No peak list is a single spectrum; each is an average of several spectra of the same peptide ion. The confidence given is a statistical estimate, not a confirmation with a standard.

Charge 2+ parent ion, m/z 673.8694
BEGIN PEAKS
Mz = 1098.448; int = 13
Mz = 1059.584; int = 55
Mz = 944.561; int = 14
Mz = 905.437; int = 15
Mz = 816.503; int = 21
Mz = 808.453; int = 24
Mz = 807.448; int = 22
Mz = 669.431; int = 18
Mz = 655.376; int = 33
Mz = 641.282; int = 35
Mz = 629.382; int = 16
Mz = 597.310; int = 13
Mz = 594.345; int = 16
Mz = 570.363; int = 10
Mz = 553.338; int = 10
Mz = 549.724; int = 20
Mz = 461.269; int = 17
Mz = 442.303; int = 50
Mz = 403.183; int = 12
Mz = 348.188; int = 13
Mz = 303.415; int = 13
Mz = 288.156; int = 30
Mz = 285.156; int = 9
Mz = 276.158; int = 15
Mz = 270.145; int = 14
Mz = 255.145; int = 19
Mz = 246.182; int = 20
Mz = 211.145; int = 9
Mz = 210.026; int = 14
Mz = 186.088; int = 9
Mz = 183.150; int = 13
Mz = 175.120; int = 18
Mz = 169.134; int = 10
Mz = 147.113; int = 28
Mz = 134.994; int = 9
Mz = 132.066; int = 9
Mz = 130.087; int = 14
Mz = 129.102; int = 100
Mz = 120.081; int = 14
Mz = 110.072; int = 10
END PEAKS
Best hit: TK[+58.0055]DQFVQPVVK, 99%
Modified residues: carboxymethylation on K2; Calculated mass: 1345.7242 Da; Matched intensity: 53%; Bonds covered: 8 of 10; Order not fixed by the main ion series: T1-K2, P8-V9
Peak annotations: {"y1-H2O+": 129.102, "y9+": 1059.584, "y4+": 442.303, "b2+": 288.156, "y1+": 147.113, "y7+": 816.503, "y2+": 246.182, "y6+": 669.431, "b7+": 905.437, "b2-H2O+": 270.145, "y8+": 944.561, "Imm-F": 120.081, "y1-NH3+": 130.087, "b3+": 403.183, "y5-NH3+": 553.338, "y5+": 570.363}

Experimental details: The sample comes from Escherichia coli. Fragmentation used: HCD.